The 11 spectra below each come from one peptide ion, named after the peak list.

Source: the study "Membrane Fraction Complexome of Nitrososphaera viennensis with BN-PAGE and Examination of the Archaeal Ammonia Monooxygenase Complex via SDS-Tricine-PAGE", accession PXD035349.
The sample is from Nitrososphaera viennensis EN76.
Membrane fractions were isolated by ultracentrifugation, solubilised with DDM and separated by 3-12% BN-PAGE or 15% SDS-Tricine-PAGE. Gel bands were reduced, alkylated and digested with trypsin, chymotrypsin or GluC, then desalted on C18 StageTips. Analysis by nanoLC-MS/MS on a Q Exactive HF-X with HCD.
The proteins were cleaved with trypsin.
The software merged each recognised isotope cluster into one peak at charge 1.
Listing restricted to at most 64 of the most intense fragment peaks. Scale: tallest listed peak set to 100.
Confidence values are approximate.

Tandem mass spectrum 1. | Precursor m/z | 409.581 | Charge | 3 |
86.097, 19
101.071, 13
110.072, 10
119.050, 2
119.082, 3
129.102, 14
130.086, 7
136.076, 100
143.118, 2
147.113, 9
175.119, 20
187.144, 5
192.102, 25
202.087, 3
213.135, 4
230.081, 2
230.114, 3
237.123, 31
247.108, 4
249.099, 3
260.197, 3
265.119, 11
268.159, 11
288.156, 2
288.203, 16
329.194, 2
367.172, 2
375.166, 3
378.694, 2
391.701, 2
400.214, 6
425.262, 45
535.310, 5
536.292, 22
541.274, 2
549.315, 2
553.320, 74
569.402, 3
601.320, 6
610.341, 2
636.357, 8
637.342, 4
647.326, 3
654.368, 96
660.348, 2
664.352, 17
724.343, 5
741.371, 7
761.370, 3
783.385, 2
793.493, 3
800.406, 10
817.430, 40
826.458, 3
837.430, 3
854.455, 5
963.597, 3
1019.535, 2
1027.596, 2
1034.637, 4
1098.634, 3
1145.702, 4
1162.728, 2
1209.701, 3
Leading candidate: KAGISHM[Oxidation]ILLK (confidence 90%)
Modified residues: oxidation on M7
Cleavages seen: 6 of 10
Protein: Uncharacterized protein (NVIE_017570, A0A060HLC3)
Peak assignments:
86.097 → L/I immonium
110.072 → H immonium
129.102 → y1-H2O
130.086 → y1-NH3
147.113 → y1
187.144 → y3(2+)
260.197 → y2
569.402 → y5-CH4SO
724.343 → b7-NH3
741.371 → b7
793.493 → y7-CH4SO
826.458 → a8
837.430 → b8-NH3
854.455 → b8
963.597 → y9-CH4SO
1027.596 → y9
1034.637 → y10-CH4SO
1098.634 → y10

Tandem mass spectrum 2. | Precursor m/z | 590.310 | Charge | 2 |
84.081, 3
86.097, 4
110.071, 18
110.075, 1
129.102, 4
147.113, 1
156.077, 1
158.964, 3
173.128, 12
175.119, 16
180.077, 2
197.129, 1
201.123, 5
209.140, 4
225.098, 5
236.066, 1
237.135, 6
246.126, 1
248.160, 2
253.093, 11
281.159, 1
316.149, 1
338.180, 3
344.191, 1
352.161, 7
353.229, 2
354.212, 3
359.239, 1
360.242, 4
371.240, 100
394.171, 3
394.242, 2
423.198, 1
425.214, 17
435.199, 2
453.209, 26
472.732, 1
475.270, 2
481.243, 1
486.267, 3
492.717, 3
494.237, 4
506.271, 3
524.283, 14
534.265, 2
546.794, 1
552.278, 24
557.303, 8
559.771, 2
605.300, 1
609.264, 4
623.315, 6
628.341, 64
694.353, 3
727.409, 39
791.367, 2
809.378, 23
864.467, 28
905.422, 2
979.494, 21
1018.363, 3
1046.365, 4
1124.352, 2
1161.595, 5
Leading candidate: SLDHVAADPVR (confidence 99%)
Modified residues: none
Cleavages seen: 9 of 10
Protein: Protein translocase subunit SecY (secY, A0A060HJD1)
Peak assignments:
86.097 → L/I immonium
110.071 → H immonium
173.128 → a2
175.119 → y1
197.129 → internal-PV
201.123 → b2
209.140 → internal-HV-CO
225.098 → internal-DH-CO
237.135 → internal-HV
253.093 → internal-DH
316.149 → b3
352.161 → internal-DHV
353.229 → y3-H2O
354.212 → y3-NH3
371.240 → y3
423.198 → internal-DHVA
425.214 → a4
435.199 → b4-H2O
453.209 → b4
481.243 → y9-H2O(2+)
486.267 → y4
524.283 → a5
534.265 → b5-H2O
546.794 → y10(2+)
552.278 → b5
557.303 → y5
605.300 → b6-H2O
623.315 → b6
628.341 → y6
694.353 → b7
727.409 → y7
791.367 → b8-H2O
809.378 → b8
864.467 → y8
979.494 → y9

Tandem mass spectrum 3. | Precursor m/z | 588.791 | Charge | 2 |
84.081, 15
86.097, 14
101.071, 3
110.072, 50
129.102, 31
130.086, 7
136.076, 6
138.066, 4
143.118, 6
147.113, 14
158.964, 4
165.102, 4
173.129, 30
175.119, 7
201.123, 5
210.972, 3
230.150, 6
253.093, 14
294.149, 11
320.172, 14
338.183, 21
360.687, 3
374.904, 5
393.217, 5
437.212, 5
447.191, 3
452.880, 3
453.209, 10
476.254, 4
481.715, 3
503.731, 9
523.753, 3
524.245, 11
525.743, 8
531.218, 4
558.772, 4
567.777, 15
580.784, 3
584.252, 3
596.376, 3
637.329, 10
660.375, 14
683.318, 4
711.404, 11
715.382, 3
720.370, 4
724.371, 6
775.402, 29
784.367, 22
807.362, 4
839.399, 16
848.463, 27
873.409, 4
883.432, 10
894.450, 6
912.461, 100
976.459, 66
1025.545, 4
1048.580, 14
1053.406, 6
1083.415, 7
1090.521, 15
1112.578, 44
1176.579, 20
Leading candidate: SLHDALM[Oxidation]VM[Oxidation]K (confidence 99%)
Modified residues: oxidation on M7 and oxidation on M9
Cleavages seen: 8 of 9
Protein: Archaeal thermosome (ths5, A0A060HJE7)
Peak assignments:
84.081 → K-NH3 immonium
86.097 → L/I immonium
110.072 → H immonium
129.102 → y1-H2O
130.086 → y1-NH3
147.113 → y1
173.129 → a2
201.123 → b2
230.150 → y2-CH4SO
294.149 → y2
320.172 → b3-H2O
338.183 → b3
393.217 → y3
437.212 → internal-LHDA
447.191 → internal-DALM[Oxidation]
453.209 → b4
476.254 → y4-CH4SO
524.245 → b5
637.329 → b6
660.375 → y6-CH4SO
720.370 → b7-CH4SO
724.371 → y6
775.402 → y7-CH4SO
784.367 → b7
839.399 → y7
883.432 → b8
912.461 → y8-CH4SO
976.459 → y8
1025.545 → y9-CH4SO
1176.579 → parent

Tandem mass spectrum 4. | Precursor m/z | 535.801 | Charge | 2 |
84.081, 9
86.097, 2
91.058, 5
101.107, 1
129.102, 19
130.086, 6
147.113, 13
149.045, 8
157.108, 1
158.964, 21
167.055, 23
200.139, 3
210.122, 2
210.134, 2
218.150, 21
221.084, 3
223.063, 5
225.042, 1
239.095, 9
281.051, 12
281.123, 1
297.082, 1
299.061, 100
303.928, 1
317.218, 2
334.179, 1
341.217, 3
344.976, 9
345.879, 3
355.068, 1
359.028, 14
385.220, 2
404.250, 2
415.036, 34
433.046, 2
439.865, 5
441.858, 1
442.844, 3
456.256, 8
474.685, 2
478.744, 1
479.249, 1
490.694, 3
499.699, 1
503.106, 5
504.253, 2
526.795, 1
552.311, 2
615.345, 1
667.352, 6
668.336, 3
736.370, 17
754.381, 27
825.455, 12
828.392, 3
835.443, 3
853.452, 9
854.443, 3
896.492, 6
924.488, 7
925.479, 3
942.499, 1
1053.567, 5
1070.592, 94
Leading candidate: REVAPNSVAK (confidence 99%)
Modified residues: none
Cleavages seen: 6 of 9
Protein: Proteasome subunit beta (psmB1, A0A060HGL0)
Peak assignments:
84.081 → K-NH3 immonium
101.107 → K immonium
129.102 → y1-H2O
130.086 → y1-NH3
147.113 → y1
200.139 → y2-H2O
218.150 → y2
317.218 → y3
334.179 → b6(2+)
385.220 → b3
404.250 → y4
456.256 → b4
526.795 → parent-H2O(2+)
615.345 → y6
667.352 → b6
736.370 → b7-H2O
754.381 → b7
825.455 → a8
835.443 → b8-H2O
853.452 → b8
896.492 → a9
924.488 → b9
1070.592 → parent

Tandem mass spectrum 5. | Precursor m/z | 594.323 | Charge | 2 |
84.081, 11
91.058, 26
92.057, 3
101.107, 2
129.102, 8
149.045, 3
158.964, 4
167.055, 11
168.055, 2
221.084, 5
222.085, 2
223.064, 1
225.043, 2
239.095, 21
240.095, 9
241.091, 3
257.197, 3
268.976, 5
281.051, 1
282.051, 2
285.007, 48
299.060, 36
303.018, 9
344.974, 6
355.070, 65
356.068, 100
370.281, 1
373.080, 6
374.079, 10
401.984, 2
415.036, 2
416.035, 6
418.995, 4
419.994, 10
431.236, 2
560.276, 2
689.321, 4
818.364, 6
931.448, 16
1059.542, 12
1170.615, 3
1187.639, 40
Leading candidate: KKLEEEGAAGR (confidence 90%)
Modified residues: none
Cleavages seen: 6 of 10
Protein: Copper resistance protein CopC/CopD (NVIE_014300, A0A060HK45)
Peak assignments:
84.081 → K-NH3 immonium
101.107 → a1
257.197 → b2
370.281 → b3
431.236 → y5
560.276 → y6
689.321 → y7
818.364 → y8
931.448 → y9
1059.542 → y10
1187.639 → parent

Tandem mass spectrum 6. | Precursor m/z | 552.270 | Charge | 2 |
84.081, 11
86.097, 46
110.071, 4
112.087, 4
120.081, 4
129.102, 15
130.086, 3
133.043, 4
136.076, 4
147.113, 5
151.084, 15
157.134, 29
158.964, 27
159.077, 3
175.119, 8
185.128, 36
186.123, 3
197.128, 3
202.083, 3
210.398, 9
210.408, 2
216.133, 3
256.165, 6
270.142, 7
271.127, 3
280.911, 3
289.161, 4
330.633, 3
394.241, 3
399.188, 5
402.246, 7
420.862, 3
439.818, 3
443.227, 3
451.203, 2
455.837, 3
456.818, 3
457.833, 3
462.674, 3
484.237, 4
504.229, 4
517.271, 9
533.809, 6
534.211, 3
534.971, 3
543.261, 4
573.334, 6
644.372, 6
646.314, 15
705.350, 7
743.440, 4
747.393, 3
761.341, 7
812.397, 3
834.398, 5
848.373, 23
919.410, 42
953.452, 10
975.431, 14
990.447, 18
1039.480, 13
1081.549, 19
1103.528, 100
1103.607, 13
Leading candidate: LAASDEDINR (confidence 99%)
Modified residues: none
Cleavages seen: 9 of 9
Protein: DNA topoisomerase (ATP-hydrolyzing) (top6A, A0A060HVM6)
Peak assignments:
86.097 → L/I immonium
112.087 → R-NH3 immonium
157.134 → a2
175.119 → y1
185.128 → b2
256.165 → b3
289.161 → y2
402.246 → y3
451.203 → y8-H2O(2+)
517.271 → y4
543.261 → parent-H2O(2+)
646.314 → y5
761.341 → y6
848.373 → y7
919.410 → y8
990.447 → y9
1103.528 → parent

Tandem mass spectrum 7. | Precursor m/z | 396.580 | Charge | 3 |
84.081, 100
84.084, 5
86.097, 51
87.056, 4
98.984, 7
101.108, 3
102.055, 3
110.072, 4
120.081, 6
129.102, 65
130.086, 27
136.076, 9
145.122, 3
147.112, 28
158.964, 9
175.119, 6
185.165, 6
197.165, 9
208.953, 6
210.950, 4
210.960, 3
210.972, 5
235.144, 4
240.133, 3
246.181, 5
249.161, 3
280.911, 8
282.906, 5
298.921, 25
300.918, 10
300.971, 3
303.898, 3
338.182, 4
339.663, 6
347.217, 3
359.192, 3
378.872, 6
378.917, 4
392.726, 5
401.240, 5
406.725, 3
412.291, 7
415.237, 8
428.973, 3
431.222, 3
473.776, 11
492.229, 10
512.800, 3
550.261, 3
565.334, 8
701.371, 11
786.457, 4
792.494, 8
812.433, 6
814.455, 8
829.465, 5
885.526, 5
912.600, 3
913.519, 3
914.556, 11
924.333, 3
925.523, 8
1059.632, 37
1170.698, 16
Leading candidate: KINRPGYIVK (confidence 98%)
Modified residues: none
Cleavages seen: 5 of 9
Protein: Small ribosomal subunit protein uS4 (rps4p, A0A060HHK3)
Peak assignments:
84.081 → K-NH3 immonium
86.097 → L/I immonium
87.056 → N immonium
101.108 → a1
129.102 → y1-H2O
130.086 → y1-NH3
136.076 → Y immonium
147.112 → y1
246.181 → y2
406.725 → b7-NH3(2+)
415.237 → b7(2+)
473.776 → y8(2+)
512.800 → b9-NH3(2+)
812.433 → b7-NH3
829.465 → b7
925.523 → b8-NH3
1059.632 → y9

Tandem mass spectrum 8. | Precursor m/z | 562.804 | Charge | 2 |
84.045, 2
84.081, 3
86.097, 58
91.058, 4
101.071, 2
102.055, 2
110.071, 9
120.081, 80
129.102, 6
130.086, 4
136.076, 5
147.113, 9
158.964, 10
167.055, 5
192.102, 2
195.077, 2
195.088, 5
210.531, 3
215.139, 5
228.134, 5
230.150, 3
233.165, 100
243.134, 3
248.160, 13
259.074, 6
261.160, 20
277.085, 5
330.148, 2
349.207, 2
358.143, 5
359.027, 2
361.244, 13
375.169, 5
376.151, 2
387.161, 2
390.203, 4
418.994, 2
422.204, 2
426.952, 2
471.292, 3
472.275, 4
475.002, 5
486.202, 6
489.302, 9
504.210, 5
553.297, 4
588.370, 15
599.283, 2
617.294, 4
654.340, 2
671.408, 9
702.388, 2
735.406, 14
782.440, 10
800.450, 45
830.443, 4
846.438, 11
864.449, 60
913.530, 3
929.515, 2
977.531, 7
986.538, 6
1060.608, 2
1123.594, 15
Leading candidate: FIEM[Oxidation]VQLTK (confidence 99%)
Modified residues: oxidation on M4
Cleavages seen: 8 of 8
Protein: ABC uptake transporter, ATP-binding protein (NVIE_024160, A0A060HT69)
Peak assignments:
84.045 → E-H2O immonium
84.081 → K-NH3 immonium
86.097 → L/I immonium
101.071 → Q immonium
102.055 → E immonium
120.081 → F immonium
129.102 → y1-H2O
130.086 → y1-NH3
147.113 → y1
215.139 → internal-LT
228.134 → internal-VQ
230.150 → y2-H2O
233.165 → a2
243.134 → internal-IE
248.160 → y2
259.074 → internal-EM[Oxidation]-H2O
261.160 → b2
277.085 → internal-EM[Oxidation]
358.143 → internal-EM[Oxidation]V-H2O
361.244 → y3
375.169 → internal-M[Oxidation]VQ
376.151 → internal-EM[Oxidation]V
390.203 → b3
471.292 → y4-H2O
472.275 → y4-NH3
489.302 → y4
504.210 → internal-EM[Oxidation]VQ
588.370 → y5
671.408 → y6-CH4SO
735.406 → y6
800.450 → y7-CH4SO
846.438 → y7-H2O
864.449 → y7
913.530 → y8-CH4SO
977.531 → y8

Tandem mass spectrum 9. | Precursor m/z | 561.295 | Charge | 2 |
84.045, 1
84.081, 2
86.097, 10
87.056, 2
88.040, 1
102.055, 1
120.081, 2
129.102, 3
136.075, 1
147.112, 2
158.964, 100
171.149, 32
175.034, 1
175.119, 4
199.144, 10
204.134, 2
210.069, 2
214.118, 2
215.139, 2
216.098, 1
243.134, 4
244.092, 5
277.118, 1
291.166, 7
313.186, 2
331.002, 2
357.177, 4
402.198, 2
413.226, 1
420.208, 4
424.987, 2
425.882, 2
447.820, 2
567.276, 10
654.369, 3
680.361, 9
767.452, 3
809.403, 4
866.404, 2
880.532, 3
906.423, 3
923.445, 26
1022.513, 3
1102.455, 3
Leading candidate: VVNELFESGK (confidence 99%)
Modified residues: none
Cleavages seen: 9 of 9
Protein: AAA-type ATPase domain-containing putative archaeal cell division protein Vps4 (CdvC) (cdvC, A0A060HUR8)
Peak assignments:
84.045 → E-H2O immonium
84.081 → K-NH3 immonium
86.097 → L/I immonium
87.056 → N immonium
102.055 → E immonium
120.081 → F immonium
129.102 → y1-H2O
147.112 → y1
171.149 → a2
199.144 → b2
204.134 → y2
214.118 → internal-VN
215.139 → internal-EL-CO
216.098 → internal-NE-CO
243.134 → internal-EL
244.092 → internal-NE
277.118 → internal-FE
291.166 → y3
313.186 → b3
357.177 → internal-NEL
402.198 → y4-H2O
420.208 → y4
567.276 → y5
680.361 → y6
809.403 → y7
906.423 → y8-NH3
923.445 → y8
1022.513 → y9

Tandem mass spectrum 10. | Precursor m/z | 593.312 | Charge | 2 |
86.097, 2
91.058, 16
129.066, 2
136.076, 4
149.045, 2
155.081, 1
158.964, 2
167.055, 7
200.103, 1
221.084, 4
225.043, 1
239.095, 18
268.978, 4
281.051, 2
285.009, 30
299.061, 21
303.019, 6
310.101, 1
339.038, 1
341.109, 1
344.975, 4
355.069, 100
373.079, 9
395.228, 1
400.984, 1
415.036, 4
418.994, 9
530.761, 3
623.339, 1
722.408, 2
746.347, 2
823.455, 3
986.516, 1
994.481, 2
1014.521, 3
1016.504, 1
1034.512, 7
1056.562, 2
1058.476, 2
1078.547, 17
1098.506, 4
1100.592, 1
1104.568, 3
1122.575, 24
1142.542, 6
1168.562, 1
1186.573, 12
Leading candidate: AGAYTVDITFK (confidence 90%)
Modified residues: none
Cleavages seen: 6 of 10
Protein: Uncharacterized protein (NVIE_000980, A0A060HBX4)
Peak assignments:
86.097 → L/I immonium
129.066 → b2
136.076 → Y immonium
200.103 → b3
395.228 → y3
623.339 → y5
722.408 → y6
823.455 → y7
986.516 → y8

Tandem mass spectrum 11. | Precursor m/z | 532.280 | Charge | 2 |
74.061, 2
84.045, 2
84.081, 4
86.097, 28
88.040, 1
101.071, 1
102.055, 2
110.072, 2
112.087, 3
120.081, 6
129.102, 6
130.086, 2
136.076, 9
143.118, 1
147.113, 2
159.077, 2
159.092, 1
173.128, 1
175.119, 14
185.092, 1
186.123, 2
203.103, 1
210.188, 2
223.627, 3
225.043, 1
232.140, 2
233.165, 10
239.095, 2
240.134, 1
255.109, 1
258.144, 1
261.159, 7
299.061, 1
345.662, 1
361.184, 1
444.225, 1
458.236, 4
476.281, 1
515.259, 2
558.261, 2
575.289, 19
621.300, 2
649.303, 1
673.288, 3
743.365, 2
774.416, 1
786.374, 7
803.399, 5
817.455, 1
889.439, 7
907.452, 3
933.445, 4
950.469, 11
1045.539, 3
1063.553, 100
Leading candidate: IFLDERDR (confidence 99%)
Modified residues: none
Cleavages seen: 6 of 7
Protein: ABC uptake transporter, substrate-binding protein (NVIE_024150, A0A060HND3)
Peak assignments:
84.045 → E-H2O immonium
86.097 → L/I immonium
88.040 → D immonium
102.055 → E immonium
112.087 → R-NH3 immonium
120.081 → F immonium
175.119 → y1
233.165 → a2
261.159 → b2
345.662 → y5(2+)
558.261 → y4-NH3
575.289 → y4
673.288 → y5-NH3
774.416 → b6
786.374 → y6-NH3
803.399 → y6
889.439 → b7
933.445 → y7-NH3
950.469 → y7
1063.553 → parent